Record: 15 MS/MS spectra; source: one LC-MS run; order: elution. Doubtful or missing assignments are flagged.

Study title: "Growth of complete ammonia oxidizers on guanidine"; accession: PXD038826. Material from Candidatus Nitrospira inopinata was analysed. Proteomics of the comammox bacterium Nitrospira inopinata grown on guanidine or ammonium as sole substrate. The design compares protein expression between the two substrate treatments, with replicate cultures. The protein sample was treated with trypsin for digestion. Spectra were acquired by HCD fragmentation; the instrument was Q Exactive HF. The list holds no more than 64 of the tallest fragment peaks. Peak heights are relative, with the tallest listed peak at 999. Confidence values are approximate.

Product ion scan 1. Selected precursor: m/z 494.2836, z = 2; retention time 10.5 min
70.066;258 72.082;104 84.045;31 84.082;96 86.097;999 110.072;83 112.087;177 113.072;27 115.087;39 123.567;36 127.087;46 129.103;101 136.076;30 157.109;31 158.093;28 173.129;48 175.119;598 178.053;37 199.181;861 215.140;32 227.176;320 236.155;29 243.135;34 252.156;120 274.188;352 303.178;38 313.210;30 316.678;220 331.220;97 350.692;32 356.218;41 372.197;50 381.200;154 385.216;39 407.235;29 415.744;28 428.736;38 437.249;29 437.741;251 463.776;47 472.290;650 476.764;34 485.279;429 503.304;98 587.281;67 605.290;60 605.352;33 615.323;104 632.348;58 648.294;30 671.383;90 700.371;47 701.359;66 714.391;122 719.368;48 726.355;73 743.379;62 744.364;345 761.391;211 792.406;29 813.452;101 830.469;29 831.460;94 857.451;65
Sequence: LIEETARR - 90%
Modified residues: none; Chemical formula: C41H74N14O14; Mass error: +1.8 ppm; Source protein: Histidine--tRNA ligase (hisS, A0A0S4KNE8); Protein's organism: Candidatus Nitrospira; Stretches of unproven order: T5-A6
Annotation: 84.045 is imm. E-H2O, 86.097 is imm. L/I, 112.087 is imm. R-NH3, 157.109 is y1-H2O, 158.093 is y1-NH3, 175.119 is y1, 199.181 is a2, 215.140 is internal IE-CO, 227.176 is b2, 243.135 is internal IE, 252.156 is y4^2, 313.210 is y2-H2O, 316.678 is y5^2, 331.220 is y2, 356.218 is b3, 372.197 is y6-H2O^2, 381.200 is y6^2, 428.736 is y7-H2O^2, 437.741 is y7^2, 485.279 is p-H2O^2, 503.304 is y4, 615.323 is y5-NH3, 632.348 is y5, 743.379 is y6-H2O, 744.364 is y6-NH3, 761.391 is y6, 813.452 is b7, 857.451 is y7-NH3

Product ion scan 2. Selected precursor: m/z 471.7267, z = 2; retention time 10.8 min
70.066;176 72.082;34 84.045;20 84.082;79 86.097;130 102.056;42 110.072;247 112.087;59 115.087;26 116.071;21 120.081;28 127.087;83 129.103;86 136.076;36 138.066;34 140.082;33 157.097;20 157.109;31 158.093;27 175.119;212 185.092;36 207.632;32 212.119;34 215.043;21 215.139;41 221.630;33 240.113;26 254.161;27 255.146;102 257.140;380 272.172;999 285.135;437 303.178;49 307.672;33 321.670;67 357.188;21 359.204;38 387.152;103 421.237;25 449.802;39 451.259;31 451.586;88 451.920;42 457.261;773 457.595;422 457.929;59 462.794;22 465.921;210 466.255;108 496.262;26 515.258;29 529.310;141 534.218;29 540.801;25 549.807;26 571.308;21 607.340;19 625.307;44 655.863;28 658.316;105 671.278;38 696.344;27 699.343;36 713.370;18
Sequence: unidentified

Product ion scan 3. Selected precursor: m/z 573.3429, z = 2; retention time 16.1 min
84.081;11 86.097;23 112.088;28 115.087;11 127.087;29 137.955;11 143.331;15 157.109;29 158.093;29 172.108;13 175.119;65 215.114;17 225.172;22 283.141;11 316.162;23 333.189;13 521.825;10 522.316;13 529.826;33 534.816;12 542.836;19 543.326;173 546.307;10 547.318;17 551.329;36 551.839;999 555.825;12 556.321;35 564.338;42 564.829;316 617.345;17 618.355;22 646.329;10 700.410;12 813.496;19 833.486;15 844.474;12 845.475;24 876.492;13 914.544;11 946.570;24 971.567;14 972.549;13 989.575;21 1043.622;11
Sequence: RLLPSVFSAR - 55%
Annotation: 86.097 is imm. L/I, 112.088 is imm. R-NH3, 157.109 is y1-H2O, 158.093 is y1-NH3, 175.119 is y1, 316.162 is y3-NH3, 333.189 is y3, 564.338 is p-H2O^2, 564.829 is p-NH3^2, 813.496 is b7, 876.492 is y8, 971.567 is b9, 972.549 is y9-NH3, 989.575 is y9

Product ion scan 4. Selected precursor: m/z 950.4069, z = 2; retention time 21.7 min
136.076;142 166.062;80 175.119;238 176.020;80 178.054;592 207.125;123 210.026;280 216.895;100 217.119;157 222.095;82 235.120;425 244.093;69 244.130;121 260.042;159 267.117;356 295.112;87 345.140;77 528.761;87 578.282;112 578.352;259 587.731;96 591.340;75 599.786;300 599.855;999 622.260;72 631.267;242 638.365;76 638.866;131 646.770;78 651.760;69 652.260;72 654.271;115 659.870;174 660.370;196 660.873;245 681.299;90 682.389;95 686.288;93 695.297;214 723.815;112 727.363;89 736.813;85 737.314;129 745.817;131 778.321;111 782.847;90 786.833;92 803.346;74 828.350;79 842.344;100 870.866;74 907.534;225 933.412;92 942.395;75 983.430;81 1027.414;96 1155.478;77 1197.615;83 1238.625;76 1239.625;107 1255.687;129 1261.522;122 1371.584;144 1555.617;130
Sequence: MYPHGGERDAYYDQTP - 45%
Annotation: 136.076 is imm. Y, 217.119 is y2, 267.117 is a2, 295.112 is b2, 686.288 is y12^2, 745.817 is y13-H2O^2, 778.321 is b13^2, 803.346 is y14^2, 842.344 is b14^2, 1371.584 is y12, 1555.617 is b13

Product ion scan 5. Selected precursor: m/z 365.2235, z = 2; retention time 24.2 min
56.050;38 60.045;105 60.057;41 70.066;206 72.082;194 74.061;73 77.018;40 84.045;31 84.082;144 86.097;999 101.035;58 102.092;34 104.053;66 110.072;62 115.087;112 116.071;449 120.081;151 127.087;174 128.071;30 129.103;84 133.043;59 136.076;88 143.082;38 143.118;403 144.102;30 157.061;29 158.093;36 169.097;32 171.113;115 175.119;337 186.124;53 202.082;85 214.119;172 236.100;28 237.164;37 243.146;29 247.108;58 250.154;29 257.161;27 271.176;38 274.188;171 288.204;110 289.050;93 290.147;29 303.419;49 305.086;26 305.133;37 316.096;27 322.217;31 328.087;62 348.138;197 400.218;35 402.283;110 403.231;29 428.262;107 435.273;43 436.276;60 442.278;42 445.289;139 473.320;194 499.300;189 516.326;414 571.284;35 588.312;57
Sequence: NVAAAKR - 30%
Annotation: 72.082 is imm. V, 84.082 is imm. K-NH3, 158.093 is y1-NH3, 175.119 is y1, 186.124 is a2, 214.119 is b2, 250.154 is y5-NH3^2, 257.161 is a3, 271.176 is internal AAK, 428.262 is y4-NH3, 445.289 is y4, 499.300 is y5-NH3, 516.326 is y5

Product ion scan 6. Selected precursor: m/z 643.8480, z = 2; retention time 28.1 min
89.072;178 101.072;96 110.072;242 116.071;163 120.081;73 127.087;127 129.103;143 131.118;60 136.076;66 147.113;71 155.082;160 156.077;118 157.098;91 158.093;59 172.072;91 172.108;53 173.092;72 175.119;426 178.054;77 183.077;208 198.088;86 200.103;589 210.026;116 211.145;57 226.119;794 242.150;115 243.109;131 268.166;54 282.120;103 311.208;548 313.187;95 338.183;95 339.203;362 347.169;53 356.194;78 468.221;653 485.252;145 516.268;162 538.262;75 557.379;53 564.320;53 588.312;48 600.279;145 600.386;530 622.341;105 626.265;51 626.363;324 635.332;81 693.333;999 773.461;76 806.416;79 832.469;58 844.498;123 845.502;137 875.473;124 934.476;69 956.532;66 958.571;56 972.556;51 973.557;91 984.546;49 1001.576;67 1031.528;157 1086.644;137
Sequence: VGVPGAIPQPAGSH - 95%
Modified residues: none; Chemical formula: C57H91N17O17; Mass error: +2.8 ppm; Source protein: Cytochrome ubiquinol oxidase subunit I (NITINOP_3338, A0A0S4L0B6); Protein's organism: Candidatus Nitrospira; Stretches of unproven order: V1-G2, G5-A6, P8-Q9, P10-G12
Annotation: 101.072 is imm. Q, 110.072 is imm. H, 129.103 is a2, 156.077 is y1, 157.098 is b2, 226.119 is internal PGA, 242.150 is internal GAI, 243.109 is y2, 282.120 is y3-H2O, 339.203 is internal IPQ, 347.169 is y7^2, 468.221 is y5, 516.268 is y11^2, 538.262 is internal PQPAGS, 635.332 is p-NH3^2, 693.333 is y7, 806.416 is y8, 934.476 is y10, 1031.528 is y11

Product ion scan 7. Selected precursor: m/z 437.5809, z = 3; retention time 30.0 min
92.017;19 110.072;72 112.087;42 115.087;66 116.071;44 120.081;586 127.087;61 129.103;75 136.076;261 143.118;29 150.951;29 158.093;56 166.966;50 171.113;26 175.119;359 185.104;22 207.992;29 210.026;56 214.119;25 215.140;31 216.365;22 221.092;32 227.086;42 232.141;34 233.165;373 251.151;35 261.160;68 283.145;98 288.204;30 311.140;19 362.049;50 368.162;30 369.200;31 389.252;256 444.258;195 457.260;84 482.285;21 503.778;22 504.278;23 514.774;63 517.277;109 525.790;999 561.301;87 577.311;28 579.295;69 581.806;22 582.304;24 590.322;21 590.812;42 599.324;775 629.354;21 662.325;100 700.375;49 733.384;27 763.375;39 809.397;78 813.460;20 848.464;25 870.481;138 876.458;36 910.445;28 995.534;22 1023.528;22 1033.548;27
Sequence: IFYGLRGDTLR - 99%
Modified residues: none; Chemical formula: C60H95N17O16; Mass error: +5.0 ppm; Source protein: Uncharacterized protein (NITINOP_1170, A0A0S4KNV6); Protein's organism: Candidatus Nitrospira; Stretches of unproven order: G4-R6
Annotation: 112.087 is imm. R-NH3, 120.081 is imm. F, 136.076 is imm. Y, 143.118 is internal GL-CO, 158.093 is y1-NH3, 171.113 is internal GL, 175.119 is y1, 215.140 is internal TL, 221.092 is internal YG, 233.165 is a2, 261.160 is b2, 283.145 is internal FY-CO, 288.204 is y2, 311.140 is internal FY, 368.162 is internal FYG, 389.252 is y3, 444.258 is y8^2, 504.278 is y4, 517.277 is y9-NH3^2, 525.790 is y9^2, 561.301 is y5, 590.322 is y10-H2O^2, 590.812 is y10-NH3^2, 599.324 is y10^2, 700.375 is y6-NH3, 813.460 is y7-NH3, 870.481 is y8-NH3, 995.534 is a9, 1023.528 is b9, 1033.548 is y9-NH3

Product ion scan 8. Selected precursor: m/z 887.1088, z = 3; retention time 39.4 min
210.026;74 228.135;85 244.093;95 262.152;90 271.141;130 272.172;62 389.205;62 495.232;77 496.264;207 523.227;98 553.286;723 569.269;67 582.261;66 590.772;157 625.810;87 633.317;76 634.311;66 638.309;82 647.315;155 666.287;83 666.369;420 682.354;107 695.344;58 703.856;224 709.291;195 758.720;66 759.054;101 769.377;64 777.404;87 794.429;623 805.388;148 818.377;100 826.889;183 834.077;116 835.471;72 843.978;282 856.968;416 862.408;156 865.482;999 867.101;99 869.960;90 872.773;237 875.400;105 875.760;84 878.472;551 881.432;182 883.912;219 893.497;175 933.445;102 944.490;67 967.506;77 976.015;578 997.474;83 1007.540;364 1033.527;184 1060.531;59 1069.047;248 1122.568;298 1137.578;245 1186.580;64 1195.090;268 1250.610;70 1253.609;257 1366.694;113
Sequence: none found

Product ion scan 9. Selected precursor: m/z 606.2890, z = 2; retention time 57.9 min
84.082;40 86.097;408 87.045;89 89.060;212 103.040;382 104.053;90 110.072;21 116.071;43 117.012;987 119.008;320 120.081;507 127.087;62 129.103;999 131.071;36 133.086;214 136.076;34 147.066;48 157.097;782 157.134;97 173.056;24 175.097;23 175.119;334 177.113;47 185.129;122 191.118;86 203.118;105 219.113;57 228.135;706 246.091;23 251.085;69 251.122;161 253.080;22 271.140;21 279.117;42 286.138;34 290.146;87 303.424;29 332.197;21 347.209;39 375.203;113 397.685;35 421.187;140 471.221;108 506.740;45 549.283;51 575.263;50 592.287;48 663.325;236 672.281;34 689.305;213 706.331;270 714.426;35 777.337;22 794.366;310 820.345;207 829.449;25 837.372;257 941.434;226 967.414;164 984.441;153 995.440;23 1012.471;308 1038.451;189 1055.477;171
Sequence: unidentified

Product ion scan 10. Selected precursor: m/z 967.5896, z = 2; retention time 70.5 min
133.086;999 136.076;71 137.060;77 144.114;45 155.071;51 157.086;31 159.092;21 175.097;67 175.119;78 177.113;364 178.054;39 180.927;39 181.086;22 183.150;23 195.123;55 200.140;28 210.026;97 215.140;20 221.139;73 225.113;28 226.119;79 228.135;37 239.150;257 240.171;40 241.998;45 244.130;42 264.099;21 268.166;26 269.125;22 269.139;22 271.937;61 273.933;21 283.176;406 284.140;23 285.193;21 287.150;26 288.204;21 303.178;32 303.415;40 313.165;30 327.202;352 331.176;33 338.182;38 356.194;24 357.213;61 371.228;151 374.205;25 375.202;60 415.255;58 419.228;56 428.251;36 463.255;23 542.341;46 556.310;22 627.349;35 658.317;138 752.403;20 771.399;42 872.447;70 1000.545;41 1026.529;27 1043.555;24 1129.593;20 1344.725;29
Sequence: no confident match

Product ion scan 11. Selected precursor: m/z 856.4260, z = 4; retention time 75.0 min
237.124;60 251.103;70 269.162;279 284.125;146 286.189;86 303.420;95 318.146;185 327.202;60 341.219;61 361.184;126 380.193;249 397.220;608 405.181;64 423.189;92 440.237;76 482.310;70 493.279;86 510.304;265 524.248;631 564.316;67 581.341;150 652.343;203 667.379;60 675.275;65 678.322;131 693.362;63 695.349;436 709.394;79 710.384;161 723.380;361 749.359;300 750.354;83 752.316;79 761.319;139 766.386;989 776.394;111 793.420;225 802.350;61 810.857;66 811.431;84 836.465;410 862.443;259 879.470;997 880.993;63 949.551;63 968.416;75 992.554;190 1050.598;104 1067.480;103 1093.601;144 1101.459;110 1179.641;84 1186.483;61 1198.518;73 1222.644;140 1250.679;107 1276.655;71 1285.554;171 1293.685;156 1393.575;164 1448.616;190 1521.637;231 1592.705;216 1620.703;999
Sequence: no confident match

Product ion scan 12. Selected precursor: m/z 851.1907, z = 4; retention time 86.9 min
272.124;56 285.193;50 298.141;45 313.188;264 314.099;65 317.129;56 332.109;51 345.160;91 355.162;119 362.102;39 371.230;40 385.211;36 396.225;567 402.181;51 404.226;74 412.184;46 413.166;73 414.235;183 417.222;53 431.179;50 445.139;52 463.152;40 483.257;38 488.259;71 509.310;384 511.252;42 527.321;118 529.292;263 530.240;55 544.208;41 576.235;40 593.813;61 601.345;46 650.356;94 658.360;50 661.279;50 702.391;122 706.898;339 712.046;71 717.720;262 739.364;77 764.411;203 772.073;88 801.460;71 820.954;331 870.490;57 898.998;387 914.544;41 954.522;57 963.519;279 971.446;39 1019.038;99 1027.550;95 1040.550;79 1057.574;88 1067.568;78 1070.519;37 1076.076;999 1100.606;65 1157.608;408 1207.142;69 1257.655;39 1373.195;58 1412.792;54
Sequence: not identified

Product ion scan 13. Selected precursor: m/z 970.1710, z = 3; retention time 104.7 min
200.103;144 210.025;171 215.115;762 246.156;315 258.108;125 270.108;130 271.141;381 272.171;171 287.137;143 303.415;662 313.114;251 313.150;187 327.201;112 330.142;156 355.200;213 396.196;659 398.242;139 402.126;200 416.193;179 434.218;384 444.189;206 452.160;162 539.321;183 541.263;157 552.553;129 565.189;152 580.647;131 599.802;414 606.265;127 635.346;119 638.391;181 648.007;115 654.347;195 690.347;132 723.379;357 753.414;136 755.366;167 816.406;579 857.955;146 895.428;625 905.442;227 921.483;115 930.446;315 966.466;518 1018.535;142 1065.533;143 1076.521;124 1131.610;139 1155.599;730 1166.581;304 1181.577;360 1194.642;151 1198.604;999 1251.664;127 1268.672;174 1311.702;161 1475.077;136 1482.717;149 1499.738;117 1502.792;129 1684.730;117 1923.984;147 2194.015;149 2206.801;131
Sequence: not identified

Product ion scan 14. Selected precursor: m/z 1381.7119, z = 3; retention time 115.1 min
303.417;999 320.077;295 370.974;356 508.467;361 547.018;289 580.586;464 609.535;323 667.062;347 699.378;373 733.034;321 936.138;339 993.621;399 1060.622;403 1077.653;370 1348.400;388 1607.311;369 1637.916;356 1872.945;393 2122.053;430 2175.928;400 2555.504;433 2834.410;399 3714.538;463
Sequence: no peptide assigned

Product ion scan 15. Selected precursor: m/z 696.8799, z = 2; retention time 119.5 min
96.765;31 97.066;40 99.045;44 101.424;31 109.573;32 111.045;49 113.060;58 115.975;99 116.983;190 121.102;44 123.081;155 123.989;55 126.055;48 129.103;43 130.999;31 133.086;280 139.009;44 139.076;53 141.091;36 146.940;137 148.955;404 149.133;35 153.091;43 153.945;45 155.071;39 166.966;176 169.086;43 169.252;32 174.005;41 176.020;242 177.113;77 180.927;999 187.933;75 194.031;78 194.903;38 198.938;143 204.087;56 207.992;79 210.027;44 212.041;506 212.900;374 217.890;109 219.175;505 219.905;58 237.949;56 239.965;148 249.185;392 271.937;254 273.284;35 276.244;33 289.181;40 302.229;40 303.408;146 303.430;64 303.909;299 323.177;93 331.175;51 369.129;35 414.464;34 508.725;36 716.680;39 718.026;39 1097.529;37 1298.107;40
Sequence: unidentified